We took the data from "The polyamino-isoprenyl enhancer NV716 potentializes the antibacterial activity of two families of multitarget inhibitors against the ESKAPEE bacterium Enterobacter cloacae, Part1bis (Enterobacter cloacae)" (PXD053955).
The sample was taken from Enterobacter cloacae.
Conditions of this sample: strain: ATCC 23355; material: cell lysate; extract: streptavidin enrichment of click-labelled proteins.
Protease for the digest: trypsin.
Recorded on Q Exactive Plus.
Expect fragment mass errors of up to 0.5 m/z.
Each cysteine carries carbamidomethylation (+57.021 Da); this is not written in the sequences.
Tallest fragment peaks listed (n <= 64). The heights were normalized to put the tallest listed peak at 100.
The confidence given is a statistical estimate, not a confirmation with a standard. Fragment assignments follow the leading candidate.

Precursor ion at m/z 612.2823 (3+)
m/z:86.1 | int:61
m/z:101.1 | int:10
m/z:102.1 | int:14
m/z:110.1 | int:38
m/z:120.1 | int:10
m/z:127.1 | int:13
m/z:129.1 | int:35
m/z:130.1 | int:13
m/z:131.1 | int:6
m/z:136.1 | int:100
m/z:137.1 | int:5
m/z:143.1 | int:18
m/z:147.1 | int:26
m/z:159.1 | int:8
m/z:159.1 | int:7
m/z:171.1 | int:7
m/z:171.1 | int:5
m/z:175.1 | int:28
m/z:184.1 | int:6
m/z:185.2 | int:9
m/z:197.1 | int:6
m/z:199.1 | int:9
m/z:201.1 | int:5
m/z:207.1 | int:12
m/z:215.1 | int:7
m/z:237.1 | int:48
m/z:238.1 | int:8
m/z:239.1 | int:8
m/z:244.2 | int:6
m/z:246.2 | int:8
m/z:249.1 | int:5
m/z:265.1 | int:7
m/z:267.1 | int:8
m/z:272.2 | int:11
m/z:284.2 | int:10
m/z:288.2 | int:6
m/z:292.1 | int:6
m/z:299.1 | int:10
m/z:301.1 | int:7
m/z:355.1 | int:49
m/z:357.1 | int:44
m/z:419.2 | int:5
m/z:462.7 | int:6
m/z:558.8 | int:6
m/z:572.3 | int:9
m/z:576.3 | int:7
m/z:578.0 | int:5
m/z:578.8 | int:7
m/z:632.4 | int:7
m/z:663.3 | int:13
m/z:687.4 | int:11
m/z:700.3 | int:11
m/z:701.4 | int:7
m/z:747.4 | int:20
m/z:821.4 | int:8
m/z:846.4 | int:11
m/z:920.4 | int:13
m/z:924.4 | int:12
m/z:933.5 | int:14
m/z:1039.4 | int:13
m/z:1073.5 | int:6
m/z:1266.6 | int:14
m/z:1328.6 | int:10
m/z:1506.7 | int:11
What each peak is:
y1	175.1
b3 2+	143.1
b6 2+	355.1
b3-H2O	267.1
immonium L/I	86.1
immonium Y	136.1
Leading candidate: NGIYMEDLYVSPDYR, low